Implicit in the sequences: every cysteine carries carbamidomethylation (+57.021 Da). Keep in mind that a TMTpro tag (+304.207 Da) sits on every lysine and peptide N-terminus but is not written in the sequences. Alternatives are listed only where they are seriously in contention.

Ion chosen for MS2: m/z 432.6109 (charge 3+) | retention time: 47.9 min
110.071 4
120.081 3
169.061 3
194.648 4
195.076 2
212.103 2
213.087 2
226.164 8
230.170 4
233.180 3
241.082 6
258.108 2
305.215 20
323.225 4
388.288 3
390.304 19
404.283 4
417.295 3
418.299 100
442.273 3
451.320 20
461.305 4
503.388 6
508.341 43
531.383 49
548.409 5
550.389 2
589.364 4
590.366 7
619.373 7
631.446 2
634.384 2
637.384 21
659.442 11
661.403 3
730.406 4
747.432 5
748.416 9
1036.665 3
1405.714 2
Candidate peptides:
* ILDAAGK (leaning, 70%)
* something else (doubtful, 30%)
Ions assigned:
110.071 4 ?
120.081 3 ?
169.061 3 ?
194.648 4 ?
195.076 2 ?
212.103 2 ?
213.087 2 ?
226.164 8 y1^2+
230.170 4 ?
233.180 3 ?
241.082 6 ?
258.108 2 internal-DAA
305.215 20 tag ion
323.225 4 ?
388.288 3 ?
390.304 19 a1
404.283 4 ?
417.295 3 ?
418.299 100 b1
442.273 3 ?
451.320 20 y1
461.305 4 ?
503.388 6 a2
508.341 43 y2
531.383 49 b2
548.409 5 ?
550.389 2 ?
589.364 4 ?
590.366 7 ?
619.373 7 ?
631.446 2 ?
634.384 2 ?
637.384 21 ?
659.442 11 ?
661.403 3 ?
730.406 4 ?
747.432 5 y5-H2O
748.416 9 y5-NH3
1036.665 3 ?
1405.714 2 ?

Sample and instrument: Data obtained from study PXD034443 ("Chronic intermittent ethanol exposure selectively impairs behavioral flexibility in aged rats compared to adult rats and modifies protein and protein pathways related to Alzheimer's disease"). Sample species: Rattus norvegicus. Peptides were generated by digestion with trypsin. Measurements were performed with Q Exactive HF as the instrument.